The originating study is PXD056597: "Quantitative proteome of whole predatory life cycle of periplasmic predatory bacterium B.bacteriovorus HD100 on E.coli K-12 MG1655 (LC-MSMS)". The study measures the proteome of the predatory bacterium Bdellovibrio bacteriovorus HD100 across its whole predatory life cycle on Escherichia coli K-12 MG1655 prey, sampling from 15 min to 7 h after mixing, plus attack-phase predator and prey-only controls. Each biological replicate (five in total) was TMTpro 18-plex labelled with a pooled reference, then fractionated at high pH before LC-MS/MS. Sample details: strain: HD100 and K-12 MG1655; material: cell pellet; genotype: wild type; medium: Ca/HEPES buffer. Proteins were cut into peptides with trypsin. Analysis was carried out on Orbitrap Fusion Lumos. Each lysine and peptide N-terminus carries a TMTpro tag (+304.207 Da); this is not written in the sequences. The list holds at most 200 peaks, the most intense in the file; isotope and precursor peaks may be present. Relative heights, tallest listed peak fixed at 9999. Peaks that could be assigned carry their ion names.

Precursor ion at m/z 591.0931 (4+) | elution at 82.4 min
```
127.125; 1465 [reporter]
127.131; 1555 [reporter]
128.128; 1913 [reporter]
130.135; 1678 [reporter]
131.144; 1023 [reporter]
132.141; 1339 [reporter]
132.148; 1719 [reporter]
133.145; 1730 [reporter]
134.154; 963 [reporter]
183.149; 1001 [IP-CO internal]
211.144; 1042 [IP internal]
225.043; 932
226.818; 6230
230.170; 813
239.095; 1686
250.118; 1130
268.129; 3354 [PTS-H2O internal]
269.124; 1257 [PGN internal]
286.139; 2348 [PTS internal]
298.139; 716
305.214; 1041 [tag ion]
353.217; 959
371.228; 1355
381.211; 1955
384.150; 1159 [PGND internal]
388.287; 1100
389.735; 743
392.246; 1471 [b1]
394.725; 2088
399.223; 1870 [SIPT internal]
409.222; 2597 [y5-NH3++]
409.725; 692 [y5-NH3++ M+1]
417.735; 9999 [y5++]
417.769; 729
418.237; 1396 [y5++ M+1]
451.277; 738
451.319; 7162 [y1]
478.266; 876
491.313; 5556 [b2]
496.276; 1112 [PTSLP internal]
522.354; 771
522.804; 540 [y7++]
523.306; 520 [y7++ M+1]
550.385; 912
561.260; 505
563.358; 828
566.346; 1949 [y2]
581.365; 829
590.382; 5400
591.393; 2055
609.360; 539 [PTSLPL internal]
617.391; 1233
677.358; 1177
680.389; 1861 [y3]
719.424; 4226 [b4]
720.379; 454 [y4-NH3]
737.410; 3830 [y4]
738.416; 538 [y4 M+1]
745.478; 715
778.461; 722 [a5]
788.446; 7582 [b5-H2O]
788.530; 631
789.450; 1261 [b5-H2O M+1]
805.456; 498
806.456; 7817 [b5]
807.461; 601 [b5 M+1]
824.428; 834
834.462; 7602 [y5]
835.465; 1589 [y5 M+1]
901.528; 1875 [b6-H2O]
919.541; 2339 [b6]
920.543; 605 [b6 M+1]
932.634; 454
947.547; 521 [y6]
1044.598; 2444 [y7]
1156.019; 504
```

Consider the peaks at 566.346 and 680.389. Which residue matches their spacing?
The observed gap, 114.043, agrees with the residue mass of asparagine (N), 114.043.

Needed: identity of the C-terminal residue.
Lysine, i.e. K.

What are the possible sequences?
SVVESIPTSLPLPGNDK (0.99)

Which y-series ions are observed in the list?
y1, y2, y3, y4, y5, y6 and y7.

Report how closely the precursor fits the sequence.
Error in ppm: -0.6 (calculated m/z 591.0935).

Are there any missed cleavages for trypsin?
Missed sites: 0.